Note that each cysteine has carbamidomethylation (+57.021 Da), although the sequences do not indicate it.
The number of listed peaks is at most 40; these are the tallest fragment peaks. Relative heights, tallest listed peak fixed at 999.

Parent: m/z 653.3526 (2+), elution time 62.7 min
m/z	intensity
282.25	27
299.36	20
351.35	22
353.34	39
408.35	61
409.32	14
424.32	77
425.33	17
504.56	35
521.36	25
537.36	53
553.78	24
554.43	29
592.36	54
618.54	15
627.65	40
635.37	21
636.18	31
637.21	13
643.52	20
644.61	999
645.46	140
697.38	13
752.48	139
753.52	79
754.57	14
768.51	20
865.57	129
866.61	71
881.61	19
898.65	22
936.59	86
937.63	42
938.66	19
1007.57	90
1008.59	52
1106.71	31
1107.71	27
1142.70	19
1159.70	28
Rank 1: QAVAALCALGGFK
Confidence: 99%
Elemental formula: C58H96N16O16S; Calculated mass: 1304.6911 Da; Mass error: -0.3 ppm; Explained intensity: 83%; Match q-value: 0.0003; Protein: HECT domain E3 ubiquitin protein ligase 4 (Hectd4, E9Q2E4); Residues: 2152-2164; Neutral mass: 1304.691 Da; Residues the ladder does not order: Q1-A2, G11-F12
Fragment matches: 644.61 is prec-H2O²⁺; 752.48 is y_7; 865.57 is y_8; 1007.57 is y_10; 936.59 is y_9; 753.52 is y_7 isotope; 424.32 is b_5-NH3; 866.61 is y_8 isotope; 408.35 is y_4; 592.36 is y_6; 537.36 is b_6-NH3; 1008.59 is y_10 isotope; 353.34 is b_4-NH3; 1106.71 is y_11; 554.43 is b_6; 1159.70 is b_12; 282.25 is b_3-NH3; 521.36 is y_5; 351.35 is y_3; 898.65 is b_9; 768.51 is b_8-NH3; 299.36 is b_3; 1142.70 is b_12-NH3; 425.33 is b_5-NH3 isotope; 409.32 is y_4 isotope; 697.38 is b_7-NH3

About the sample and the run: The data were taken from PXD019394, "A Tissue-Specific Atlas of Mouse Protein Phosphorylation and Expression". Derived from Mus musculus. Conditions of this sample: run type: fraction series; material: brain; extract: whole proteome, in-gel tryptic digest; fraction: 1. Enzyme: trypsin. The mass spectrometer used was LTQ Orbitrap, with CID as the fragmentation method. Expect fragment mass errors of up to 0.5 m/z.